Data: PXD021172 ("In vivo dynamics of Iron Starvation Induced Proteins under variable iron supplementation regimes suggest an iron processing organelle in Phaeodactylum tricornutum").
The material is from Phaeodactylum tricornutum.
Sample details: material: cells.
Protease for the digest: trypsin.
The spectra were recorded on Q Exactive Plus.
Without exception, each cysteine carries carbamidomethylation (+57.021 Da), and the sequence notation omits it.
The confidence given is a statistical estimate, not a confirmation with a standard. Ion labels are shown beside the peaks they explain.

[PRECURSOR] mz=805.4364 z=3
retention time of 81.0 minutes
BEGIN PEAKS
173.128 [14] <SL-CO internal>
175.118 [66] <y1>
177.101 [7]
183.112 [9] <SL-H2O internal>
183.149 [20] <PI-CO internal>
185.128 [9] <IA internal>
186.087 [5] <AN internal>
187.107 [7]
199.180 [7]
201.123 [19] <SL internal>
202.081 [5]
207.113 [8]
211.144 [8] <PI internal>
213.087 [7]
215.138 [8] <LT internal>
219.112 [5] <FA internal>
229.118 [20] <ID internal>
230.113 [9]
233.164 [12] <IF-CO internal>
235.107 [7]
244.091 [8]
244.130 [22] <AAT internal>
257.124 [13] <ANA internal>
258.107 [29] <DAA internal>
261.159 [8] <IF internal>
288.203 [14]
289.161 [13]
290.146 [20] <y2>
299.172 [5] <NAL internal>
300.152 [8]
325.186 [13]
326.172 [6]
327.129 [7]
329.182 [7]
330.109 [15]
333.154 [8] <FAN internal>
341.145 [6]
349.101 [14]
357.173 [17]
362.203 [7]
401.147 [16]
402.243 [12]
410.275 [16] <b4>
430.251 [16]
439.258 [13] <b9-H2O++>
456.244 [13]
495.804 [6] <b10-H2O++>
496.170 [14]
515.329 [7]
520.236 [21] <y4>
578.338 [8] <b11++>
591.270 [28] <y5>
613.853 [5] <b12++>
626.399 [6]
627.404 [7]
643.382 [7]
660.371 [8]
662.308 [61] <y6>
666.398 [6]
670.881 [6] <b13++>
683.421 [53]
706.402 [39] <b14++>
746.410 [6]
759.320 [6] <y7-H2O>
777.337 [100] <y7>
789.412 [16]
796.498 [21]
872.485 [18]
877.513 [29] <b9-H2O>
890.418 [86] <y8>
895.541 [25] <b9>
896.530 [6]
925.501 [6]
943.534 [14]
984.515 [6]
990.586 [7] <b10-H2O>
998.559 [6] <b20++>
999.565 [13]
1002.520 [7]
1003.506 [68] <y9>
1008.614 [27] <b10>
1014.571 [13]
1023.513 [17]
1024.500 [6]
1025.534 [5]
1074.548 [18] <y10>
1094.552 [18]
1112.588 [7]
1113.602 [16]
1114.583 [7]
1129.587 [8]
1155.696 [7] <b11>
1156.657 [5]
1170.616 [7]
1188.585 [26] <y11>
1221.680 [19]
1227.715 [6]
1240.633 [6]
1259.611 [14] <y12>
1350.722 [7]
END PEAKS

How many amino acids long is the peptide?
A total of 23 residues.

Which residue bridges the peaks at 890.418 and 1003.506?
The residue matching the gap of 113.088 is leucine or isoleucine (L/I), residue mass 113.084.

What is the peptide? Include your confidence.
KPIAPSLTSIFANALIDAATEDR
Reliability: confident, 99%

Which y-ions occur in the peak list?
y1, y2, y4, y5, y6, y7, y8, y9, y10, y11 and y12.

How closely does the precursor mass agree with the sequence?
The deviation from the calculated m/z of 805.4357 is +0.9 ppm.

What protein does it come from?
1-deoxy-D-xylulose-5-phosphate synthase (DXS, B7S452), residues 375 to 397.

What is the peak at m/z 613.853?
The signal at m/z 613.853 is annotated b12++: the first 12 residues (KPIAPSLTSIFA), charge 2+.